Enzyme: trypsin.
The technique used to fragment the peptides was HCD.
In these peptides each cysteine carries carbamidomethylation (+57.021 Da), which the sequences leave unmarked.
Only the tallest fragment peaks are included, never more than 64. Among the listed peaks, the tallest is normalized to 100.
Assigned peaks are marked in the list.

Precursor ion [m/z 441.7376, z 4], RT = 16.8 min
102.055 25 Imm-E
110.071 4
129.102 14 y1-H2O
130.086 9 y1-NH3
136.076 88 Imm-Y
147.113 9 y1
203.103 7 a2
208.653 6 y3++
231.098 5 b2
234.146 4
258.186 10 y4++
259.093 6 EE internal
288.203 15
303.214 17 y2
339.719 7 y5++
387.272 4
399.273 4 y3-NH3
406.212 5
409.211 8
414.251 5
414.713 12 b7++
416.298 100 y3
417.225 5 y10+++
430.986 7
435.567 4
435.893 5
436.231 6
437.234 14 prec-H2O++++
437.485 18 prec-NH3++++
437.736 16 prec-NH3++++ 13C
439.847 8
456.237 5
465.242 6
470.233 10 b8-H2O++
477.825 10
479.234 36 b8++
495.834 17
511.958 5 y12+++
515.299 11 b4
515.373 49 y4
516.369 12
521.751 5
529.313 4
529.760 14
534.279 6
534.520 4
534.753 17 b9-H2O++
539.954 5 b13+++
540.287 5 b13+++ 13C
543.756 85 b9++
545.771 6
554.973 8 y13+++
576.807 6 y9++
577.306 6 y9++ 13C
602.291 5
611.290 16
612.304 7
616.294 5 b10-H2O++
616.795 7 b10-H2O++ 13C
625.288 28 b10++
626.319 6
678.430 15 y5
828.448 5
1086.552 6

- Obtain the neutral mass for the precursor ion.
  1762.921 Da, from (m/z − 1.00728) × 4.

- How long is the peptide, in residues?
  It has 14 residues.

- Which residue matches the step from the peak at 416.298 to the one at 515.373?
  Taking the difference yields 99.075, in agreement with valine (V), residue mass 99.068.

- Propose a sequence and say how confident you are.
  {"TERKPSEEEYVIRK": 0.99}

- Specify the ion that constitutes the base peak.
  The peak at m/z 416.298 comes from y3, that is, the last 3 residues (IRK), charge 1+.

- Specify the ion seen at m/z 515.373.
  At m/z 515.373 the ion is y4, which denotes the last 4 residues (VIRK), charge 1+.

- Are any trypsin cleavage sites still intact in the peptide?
  The chain stayed uncut after R3 and R13, which makes 2.